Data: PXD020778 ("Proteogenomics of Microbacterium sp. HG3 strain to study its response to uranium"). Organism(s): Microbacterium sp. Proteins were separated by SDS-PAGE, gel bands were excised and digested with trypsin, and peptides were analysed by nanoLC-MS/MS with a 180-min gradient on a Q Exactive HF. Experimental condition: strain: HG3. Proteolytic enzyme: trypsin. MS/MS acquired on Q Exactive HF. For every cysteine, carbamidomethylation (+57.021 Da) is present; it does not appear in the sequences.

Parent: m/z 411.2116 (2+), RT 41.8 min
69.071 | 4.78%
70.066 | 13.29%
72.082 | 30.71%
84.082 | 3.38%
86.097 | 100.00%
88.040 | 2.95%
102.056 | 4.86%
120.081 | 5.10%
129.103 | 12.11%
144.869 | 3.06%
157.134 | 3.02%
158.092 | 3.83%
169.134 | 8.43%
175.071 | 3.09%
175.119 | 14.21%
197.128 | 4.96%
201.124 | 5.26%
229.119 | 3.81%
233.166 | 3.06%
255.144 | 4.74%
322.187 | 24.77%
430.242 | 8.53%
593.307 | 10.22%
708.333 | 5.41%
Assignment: IDGVDFR, 50%; LDGVDFR, 45%
Identified fragments for the first candidate: 175.119 (y1); 322.187 (y2); 593.307 (y5); 708.333 (y6); 229.119 (b2); 158.092 (y1-NH3); 201.124 (a2); 72.082 (imm V); 86.097 (imm L/I); 88.040 (imm D); 120.081 (imm F)